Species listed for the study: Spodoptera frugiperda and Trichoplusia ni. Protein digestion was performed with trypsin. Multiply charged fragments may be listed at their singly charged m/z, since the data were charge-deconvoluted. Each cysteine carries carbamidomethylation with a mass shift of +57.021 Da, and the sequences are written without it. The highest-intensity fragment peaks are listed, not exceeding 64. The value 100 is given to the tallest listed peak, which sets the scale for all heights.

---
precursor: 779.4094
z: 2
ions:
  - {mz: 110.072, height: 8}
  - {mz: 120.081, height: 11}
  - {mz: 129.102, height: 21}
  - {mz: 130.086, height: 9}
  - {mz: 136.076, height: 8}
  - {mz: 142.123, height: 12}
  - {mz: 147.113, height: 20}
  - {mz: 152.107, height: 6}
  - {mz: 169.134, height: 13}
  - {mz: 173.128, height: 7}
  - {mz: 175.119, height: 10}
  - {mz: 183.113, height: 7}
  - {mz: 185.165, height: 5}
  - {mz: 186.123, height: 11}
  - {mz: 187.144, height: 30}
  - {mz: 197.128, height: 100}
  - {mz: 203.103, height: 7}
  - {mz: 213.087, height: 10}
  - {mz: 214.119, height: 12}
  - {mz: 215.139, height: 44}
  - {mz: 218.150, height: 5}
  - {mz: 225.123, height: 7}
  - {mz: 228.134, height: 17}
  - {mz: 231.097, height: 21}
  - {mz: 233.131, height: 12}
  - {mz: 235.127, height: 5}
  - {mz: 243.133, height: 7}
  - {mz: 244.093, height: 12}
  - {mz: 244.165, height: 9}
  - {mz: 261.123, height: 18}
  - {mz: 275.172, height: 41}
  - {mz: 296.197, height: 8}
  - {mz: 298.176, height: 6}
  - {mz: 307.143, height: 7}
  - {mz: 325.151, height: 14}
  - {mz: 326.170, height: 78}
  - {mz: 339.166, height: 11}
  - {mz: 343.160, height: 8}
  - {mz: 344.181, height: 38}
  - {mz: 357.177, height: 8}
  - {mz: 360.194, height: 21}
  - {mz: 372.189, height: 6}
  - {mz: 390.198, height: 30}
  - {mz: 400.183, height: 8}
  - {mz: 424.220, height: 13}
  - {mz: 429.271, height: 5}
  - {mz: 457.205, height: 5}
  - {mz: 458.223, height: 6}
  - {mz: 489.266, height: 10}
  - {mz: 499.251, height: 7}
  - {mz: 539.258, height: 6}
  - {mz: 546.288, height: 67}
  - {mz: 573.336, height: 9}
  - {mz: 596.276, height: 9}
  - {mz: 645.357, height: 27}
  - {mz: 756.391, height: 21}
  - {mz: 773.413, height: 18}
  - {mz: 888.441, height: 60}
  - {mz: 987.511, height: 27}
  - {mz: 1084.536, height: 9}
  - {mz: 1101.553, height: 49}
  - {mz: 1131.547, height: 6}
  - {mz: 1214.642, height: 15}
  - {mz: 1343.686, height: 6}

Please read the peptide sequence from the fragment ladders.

The 2+ precursor ion, m/z 779.4094, has neutral mass 1556.804 Da.

From a start of water plus a proton (19.018), the y ions read from the C-terminal end:
y1 147.113: +128.095 = K
y2 218.150: +71.037 = A
y3 275.172: +57.022 = G
y4 390.198: +115.026 = possibly D
y5 489.266: +99.068 = V
y6 546.288: +57.022 = G
y7 645.357: +99.069 = V
y8 773.413: +128.056 = Q
y9 888.441: +115.028 = D
y10 987.511: +99.070 = V
y11 1101.553: +114.042 = N
y12 1214.642: +113.089 = L/I
y13 1343.686: +129.044 = E
Interval from the last y ion to the full peptide (MH+): 214.13 = tentatively L/I + T, order unknown

b series, read from the N-terminus, starting from a proton (1.007):
b2 215.139: +214.132 = tentatively L/I + T, order unknown
b3 344.181: +129.042 = E

Together the steps give {214.132}ELNVDQVGV{115.026}GAK, with each open stretch written as its mass. L stands for leucine or isoleucine, which have the same mass.

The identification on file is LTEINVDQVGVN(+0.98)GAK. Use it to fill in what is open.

LT weighs 214.132, for the gap of 214.132.
N(+0.98) weighs 115.027, for the gap of 115.026.
Whole peptide: calculated 1556.805 Da, measured 1556.804.

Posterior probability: 0.99
Interpreted peaks:
mz,ion
129.102,y(1)-H2O
130.086,y(1)-NH3
147.113,y(1)
186.123,internal-NV-CO
187.144,a(2)
197.128,b(2)-H2O
203.103,internal-TE-CO
213.087,internal-TE-H2O
214.119,internal-NV
215.139,b(2)
218.150,y(2)
225.123,internal-EI-H2O
228.134,internal-IN
231.097,internal-TE
243.133,internal-EI
244.093,internal-DQ
275.172,y(3)
326.170,b(3)-H2O
339.166,internal-EIN-H2O
343.160,internal-VDQ
344.181,b(3)
357.177,internal-EIN
372.189,y(4)-H2O
390.198,y(4)
400.183,internal-DQVG
457.205,internal-NVDQ
458.223,internal-TEIN
489.266,y(5)
546.288,y(6)
645.357,y(7)
756.391,y(8)-NH3
773.413,y(8)
888.441,y(9)
987.511,y(10)
1084.536,y(11)-NH3
1101.553,y(11)
1214.642,y(12)
1343.686,y(13)